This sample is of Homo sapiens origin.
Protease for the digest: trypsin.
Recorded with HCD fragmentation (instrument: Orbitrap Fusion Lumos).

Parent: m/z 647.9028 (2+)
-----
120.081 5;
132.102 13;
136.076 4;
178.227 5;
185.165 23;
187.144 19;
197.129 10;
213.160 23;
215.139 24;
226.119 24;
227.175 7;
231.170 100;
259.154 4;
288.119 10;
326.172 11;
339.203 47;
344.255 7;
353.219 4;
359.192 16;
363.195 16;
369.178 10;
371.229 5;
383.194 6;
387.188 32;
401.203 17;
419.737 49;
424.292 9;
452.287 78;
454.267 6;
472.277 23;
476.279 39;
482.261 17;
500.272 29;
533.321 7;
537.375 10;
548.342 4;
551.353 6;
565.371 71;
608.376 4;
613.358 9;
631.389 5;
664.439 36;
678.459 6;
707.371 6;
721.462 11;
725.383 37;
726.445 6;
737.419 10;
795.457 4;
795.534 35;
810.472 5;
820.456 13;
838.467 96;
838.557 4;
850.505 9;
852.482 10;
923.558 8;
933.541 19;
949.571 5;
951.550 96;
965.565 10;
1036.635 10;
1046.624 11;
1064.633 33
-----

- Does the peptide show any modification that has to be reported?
  The answer is no.

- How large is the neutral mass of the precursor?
  Computed: 1293.791 Da. Method: (m/z − 1.00728) × 2.

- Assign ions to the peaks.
  132.102 y1, 231.170 y2, 344.255 y3, 795.534 y7, 215.139 b2, 401.203 b4, 500.272 b5, 725.383 b7, 838.467 b8, 951.550 b9, 1064.633 b10, 213.160 y2-H2O, 197.129 b2-H2O, 326.172 b3-H2O, 383.194 b4-H2O, 482.261 b5-H2O, 707.371 b7-H2O, 820.456 b8-H2O, 933.541 b9-H2O, 1046.624 b10-H2O, 187.144 a2, 472.277 a5, 810.472 a8, 923.558 a9, 1036.635 a10, 226.119 PQ internal, 227.175 LL internal, 288.119 TEG internal, 339.203 PQL internal, 387.188 TEGV internal, 452.287 PQLL internal, 565.371 PQLLI internal, 664.439 PQLLIV internal

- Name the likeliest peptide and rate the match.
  {"ITEGVPQLLIVL": "99%"}

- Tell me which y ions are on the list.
  y1, y2, y3 and y7.